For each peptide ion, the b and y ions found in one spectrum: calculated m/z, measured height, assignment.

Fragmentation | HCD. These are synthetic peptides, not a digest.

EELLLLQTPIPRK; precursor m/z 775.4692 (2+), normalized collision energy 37
MZ=259.0925 | y=999 | assignment=b2
MZ=952.5938 | y=865 | assignment=y8
MZ=372.1765 | y=838 | assignment=b3
MZ=839.5098 | y=652 | assignment=y7
MZ=1065.6779 | y=644 | assignment=y9
MZ=610.4035 | y=568 | assignment=y5
MZ=711.4512 | y=490 | assignment=y6
MZ=400.2667 | y=310 | assignment=y3
MZ=485.2606 | y=305 | assignment=b4
MZ=1178.7620 | y=261 | assignment=y10
MZ=598.3447 | y=72 | assignment=b5
MZ=147.1128 | y=71 | assignment=y1
MZ=1291.8461 | y=64 | assignment=y11
MZ=513.3508 | y=23 | assignment=y4
MZ=303.2139 | y=23 | assignment=y2
MZ=533.3426 | y=15 | assignment=y9 2+

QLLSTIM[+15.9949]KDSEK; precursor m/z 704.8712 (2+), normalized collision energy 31
MZ=242.1499 | y=999 | assignment=b2
MZ=1054.5085 | y=910 | assignment=y9
MZ=1167.5925 | y=783 | assignment=y10
MZ=147.1128 | y=646 | assignment=y1
MZ=355.2340 | y=557 | assignment=b3
MZ=363.1874 | y=458 | assignment=y3
MZ=753.3447 | y=431 | assignment=y6
MZ=967.4765 | y=397 | assignment=y8
MZ=584.2999 | y=375 | assignment=y10 2+
MZ=478.2144 | y=342 | assignment=y4
MZ=527.7579 | y=306 | assignment=y9 2+
MZ=606.3093 | y=301 | assignment=y5
MZ=866.4288 | y=301 | assignment=y7
MZ=640.8420 | y=96 | assignment=y11 2+
MZ=484.2419 | y=92 | assignment=y8 2+
MZ=1280.6766 | y=84 | assignment=y11

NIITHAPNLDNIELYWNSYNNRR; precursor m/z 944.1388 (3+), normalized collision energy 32
MZ=1091.0272 | y=999 | assignment=y17 2+
MZ=1126.5458 | y=439 | assignment=y18 2+
MZ=228.1343 | y=370 | assignment=b2
MZ=1245.5991 | y=239 | assignment=y20 2+
MZ=871.4239 | y=232 | assignment=y13 2+
MZ=1195.0752 | y=200 | assignment=y19 2+
MZ=650.3621 | y=132 | assignment=b6
MZ=341.2183 | y=104 | assignment=b3
MZ=1302.1411 | y=82 | assignment=y21 2+
MZ=579.3250 | y=75 | assignment=b5
MZ=175.1190 | y=64 | assignment=y1
MZ=442.2660 | y=61 | assignment=b4
MZ=693.3391 | y=40 | assignment=y10 2+
MZ=1042.5009 | y=34 | assignment=y16 2+
MZ=928.9374 | y=32 | assignment=y14 2+
MZ=985.4794 | y=26 | assignment=y15 2+
MZ=1109.5236 | y=19 | assignment=y8
MZ=1089.5687 | y=15 | assignment=b10
MZ=1203.6117 | y=13 | assignment=b11
MZ=555.2654 | y=11 | assignment=y8 2+
MZ=1741.8405 | y=11 | assignment=y13
MZ=757.8604 | y=11 | assignment=y11 2+
MZ=1385.6709 | y=10 | assignment=y10
MZ=722.3693 | y=9 | assignment=y5
MZ=602.3094 | y=8 | assignment=b11 2+
MZ=923.4442 | y=8 | assignment=y7
MZ=658.8515 | y=8 | assignment=b12 2+
MZ=814.4024 | y=8 | assignment=y12 2+
MZ=636.7971 | y=7 | assignment=y9 2+
MZ=545.2880 | y=7 | assignment=b10 2+
MZ=723.3728 | y=6 | assignment=b13 2+
MZ=974.5418 | y=6 | assignment=b9
MZ=747.4148 | y=5 | assignment=b7
MZ=1272.5868 | y=5 | assignment=y9
MZ=809.4012 | y=5 | assignment=y6
MZ=462.2257 | y=4 | assignment=y7 2+
MZ=445.2630 | y=4 | assignment=y3
MZ=331.2201 | y=4 | assignment=y2
MZ=1856.8674 | y=4 | assignment=y14
MZ=1514.7135 | y=3 | assignment=y11

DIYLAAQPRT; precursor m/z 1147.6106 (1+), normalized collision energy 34
MZ=1032.5836 | y=999 | assignment=y9
MZ=392.1816 | y=970 | assignment=b3
MZ=576.3028 | y=614 | assignment=b5
MZ=505.2657 | y=553 | assignment=b4
MZ=373.2194 | y=448 | assignment=y3
MZ=647.3399 | y=392 | assignment=b6
MZ=229.1183 | y=200 | assignment=b2
MZ=1028.5524 | y=156 | assignment=b9
MZ=572.3151 | y=98 | assignment=y5
MZ=501.2780 | y=96 | assignment=y4
MZ=643.3522 | y=94 | assignment=y6
MZ=919.4996 | y=72 | assignment=y8
MZ=756.4363 | y=64 | assignment=y7
MZ=775.3985 | y=54 | assignment=b7
MZ=872.4512 | y=14 | assignment=b8

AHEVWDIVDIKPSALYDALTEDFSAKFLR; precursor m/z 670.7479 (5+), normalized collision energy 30
MZ=607.3142 | y=999 | assignment=y10 2+
MZ=663.8563 | y=506 | assignment=y11 2+
MZ=756.8883 | y=499 | assignment=y13 2+
MZ=699.3748 | y=380 | assignment=y12 2+
MZ=838.4199 | y=330 | assignment=y14 2+
MZ=738.3206 | y=318 | assignment=b6
MZ=851.4046 | y=301 | assignment=b7
MZ=556.7904 | y=253 | assignment=y9 2+
MZ=837.9461 | y=215 | assignment=b15 2+
MZ=1178.5841 | y=178 | assignment=b10
MZ=437.2143 | y=139 | assignment=b4
MZ=781.4041 | y=138 | assignment=b14 2+
MZ=950.4730 | y=126 | assignment=b8
MZ=338.1459 | y=125 | assignment=b3
MZ=492.2691 | y=109 | assignment=y8 2+
MZ=721.4355 | y=102 | assignment=y6
MZ=1022.5229 | y=96 | assignment=y18 2+
MZ=209.1033 | y=95 | assignment=b2
MZ=983.5309 | y=94 | assignment=y8
MZ=1065.5000 | y=82 | assignment=b9
MZ=976.9913 | y=82 | assignment=b17 2+
MZ=435.2714 | y=81 | assignment=y3
MZ=833.7758 | y=79 | assignment=y22 3+
MZ=1213.6212 | y=78 | assignment=y10
MZ=868.5040 | y=77 | assignment=y7
MZ=434.7556 | y=75 | assignment=y7 2+
MZ=800.7531 | y=71 | assignment=y21 3+
MZ=623.2936 | y=68 | assignment=b5
MZ=1112.5735 | y=60 | assignment=y9
MZ=175.1190 | y=57 | assignment=y1
MZ=426.2060 | y=53 | assignment=b7 2+
MZ=762.4107 | y=49 | assignment=y20 3+
MZ=634.4035 | y=49 | assignment=y5
MZ=1012.5098 | y=41 | assignment=b18 2+
MZ=563.3664 | y=41 | assignment=y4
MZ=369.6639 | y=35 | assignment=b6 2+
MZ=724.7160 | y=35 | assignment=y19 3+
MZ=442.9066 | y=32 | assignment=y11 3+
MZ=475.7402 | y=31 | assignment=b8 2+
MZ=288.2030 | y=28 | assignment=y2
MZ=559.2824 | y=24 | assignment=y14 3+
MZ=361.2214 | y=18 | assignment=y6 2+
MZ=919.4778 | y=17 | assignment=b16 2+
MZ=405.2119 | y=17 | assignment=y10 3+
MZ=745.8856 | y=17 | assignment=b13 2+
MZ=871.4705 | y=16 | assignment=y23 3+
MZ=533.2536 | y=14 | assignment=b9 2+
MZ=1326.7052 | y=13 | assignment=y11
MZ=596.9771 | y=10 | assignment=y15 3+

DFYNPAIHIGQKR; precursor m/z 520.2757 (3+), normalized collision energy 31
MZ=510.3091 | y=999 | assignment=y9 2+
MZ=648.8622 | y=502 | assignment=y11 2+
MZ=567.3306 | y=366 | assignment=y10 2+
MZ=263.1026 | y=231 | assignment=b2
MZ=738.4370 | y=202 | assignment=y6
MZ=488.2939 | y=131 | assignment=y4
MZ=601.3780 | y=97 | assignment=y5
MZ=369.7221 | y=70 | assignment=y6 2+
MZ=426.2641 | y=60 | assignment=y7 2+
MZ=461.7827 | y=58 | assignment=y8 2+
MZ=851.5210 | y=58 | assignment=y7
MZ=1019.6109 | y=56 | assignment=y9
MZ=175.1190 | y=55 | assignment=y1
MZ=426.1660 | y=33 | assignment=b3
MZ=922.5581 | y=20 | assignment=y8
MZ=303.2139 | y=13 | assignment=y2
MZ=431.2725 | y=8 | assignment=y3
MZ=540.2089 | y=8 | assignment=b4
MZ=722.3964 | y=7 | assignment=y12 2+
MZ=301.1927 | y=3 | assignment=y5 2+

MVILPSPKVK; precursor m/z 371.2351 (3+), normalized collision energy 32
MZ=471.3289 | y=999 | assignment=y4
MZ=655.4138 | y=927 | assignment=y6
MZ=328.2105 | y=458 | assignment=y6 2+
MZ=558.3610 | y=325 | assignment=y5
MZ=231.1162 | y=278 | assignment=b2
MZ=246.1812 | y=167 | assignment=y2
MZ=768.4978 | y=164 | assignment=y7
MZ=147.1128 | y=146 | assignment=y1
MZ=344.2002 | y=117 | assignment=b3
MZ=374.2762 | y=90 | assignment=y3
MZ=384.7525 | y=54 | assignment=y7 2+
MZ=236.1681 | y=44 | assignment=y4 2+
MZ=457.2843 | y=23 | assignment=b4
MZ=279.6841 | y=13 | assignment=y5 2+
MZ=881.5818 | y=10 | assignment=y8
MZ=554.3371 | y=5 | assignment=b5

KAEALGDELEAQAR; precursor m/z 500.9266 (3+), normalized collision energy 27
MZ=574.2944 | y=999 | assignment=y5
MZ=445.2518 | y=713 | assignment=y4
MZ=814.3941 | y=710 | assignment=b8
MZ=685.3515 | y=224 | assignment=b7
MZ=687.3784 | y=191 | assignment=y6
MZ=374.2146 | y=168 | assignment=y3
MZ=927.4782 | y=157 | assignment=b9
MZ=513.3031 | y=153 | assignment=b5
MZ=246.1561 | y=109 | assignment=y2
MZ=344.1928 | y=67 | assignment=y6 2+
MZ=570.3246 | y=65 | assignment=b6
MZ=400.2191 | y=62 | assignment=b4
MZ=175.1190 | y=54 | assignment=y1
MZ=816.4210 | y=53 | assignment=y7
MZ=407.7007 | y=40 | assignment=b8 2+
MZ=329.1819 | y=34 | assignment=b3
MZ=1056.5208 | y=29 | assignment=b10
MZ=223.1295 | y=26 | assignment=y4 2+
MZ=528.7640 | y=17 | assignment=b10 2+
MZ=343.1794 | y=16 | assignment=b7 2+
MZ=287.6508 | y=14 | assignment=y5 2+
MZ=464.2427 | y=13 | assignment=b9 2+
MZ=200.1394 | y=9 | assignment=b2
MZ=988.4694 | y=9 | assignment=y9
MZ=187.6110 | y=8 | assignment=y3 2+
MZ=1127.5579 | y=5 | assignment=b11
MZ=408.7141 | y=5 | assignment=y7 2+
MZ=931.4479 | y=5 | assignment=y8
MZ=285.6659 | y=5 | assignment=b6 2+
MZ=257.1552 | y=4 | assignment=b5 2+
MZ=564.2826 | y=3 | assignment=b11 2+
MZ=551.2804 | y=3 | assignment=y10 2+

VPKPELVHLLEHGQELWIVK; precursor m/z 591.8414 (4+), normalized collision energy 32
MZ=680.7141 | y=999 | assignment=y17 3+
MZ=1020.5675 | y=328 | assignment=y17 2+
MZ=147.1128 | y=267 | assignment=y1
MZ=801.4435 | y=246 | assignment=y13 2+
MZ=723.4124 | y=228 | assignment=y18 3+
MZ=246.1812 | y=226 | assignment=y2
MZ=972.5513 | y=212 | assignment=y8
MZ=732.9141 | y=182 | assignment=y12 2+
MZ=910.5069 | y=148 | assignment=b16 2+
MZ=534.6315 | y=145 | assignment=y13 3+
MZ=755.7633 | y=132 | assignment=y19 3+
MZ=555.3087 | y=116 | assignment=y9 2+
MZ=197.1284 | y=109 | assignment=b2
MZ=569.6457 | y=101 | assignment=b15 3+
MZ=664.4028 | y=97 | assignment=b6
MZ=763.4713 | y=96 | assignment=b7
MZ=787.4713 | y=95 | assignment=y6
MZ=676.3721 | y=92 | assignment=y11 2+
MZ=907.5198 | y=89 | assignment=y15 2+
MZ=1003.5466 | y=80 | assignment=b17 2+
MZ=545.3446 | y=78 | assignment=y4
MZ=850.9778 | y=69 | assignment=y14 2+
MZ=607.3403 | y=69 | assignment=b16 3+
MZ=359.2653 | y=68 | assignment=y3
MZ=853.9648 | y=65 | assignment=b15 2+
MZ=658.4286 | y=64 | assignment=y5
MZ=628.3741 | y=61 | assignment=b11 2+
MZ=450.7687 | y=59 | assignment=b8 2+
MZ=669.3668 | y=47 | assignment=b17 3+
MZ=972.0411 | y=46 | assignment=y16 2+
MZ=605.3489 | y=46 | assignment=y15 3+
MZ=325.2234 | y=44 | assignment=b3
MZ=1109.6102 | y=40 | assignment=y9
MZ=1109.6228 | y=40 | assignment=b19 2+
MZ=915.5298 | y=40 | assignment=y7
MZ=483.9453 | y=33 | assignment=b13 3+
MZ=507.3108 | y=20 | assignment=b9 2+
MZ=619.8300 | y=20 | assignment=y10 2+
MZ=1238.6528 | y=19 | assignment=y10
MZ=725.4142 | y=18 | assignment=b13 2+
MZ=648.3632 | y=18 | assignment=y16 3+
MZ=526.6315 | y=17 | assignment=b14 3+
MZ=464.9381 | y=12 | assignment=b12 3+
MZ=551.3188 | y=12 | assignment=b5

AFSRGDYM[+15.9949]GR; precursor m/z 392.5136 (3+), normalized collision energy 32
MZ=479.2140 | y=999 | assignment=y8 2+
MZ=552.7482 | y=504 | assignment=y9 2+
MZ=175.1190 | y=412 | assignment=y1
MZ=232.1404 | y=181 | assignment=y2
MZ=634.2944 | y=133 | assignment=b6
MZ=379.1758 | y=125 | assignment=y3
MZ=219.1128 | y=122 | assignment=b2
MZ=714.2875 | y=106 | assignment=y6
MZ=542.2391 | y=89 | assignment=y4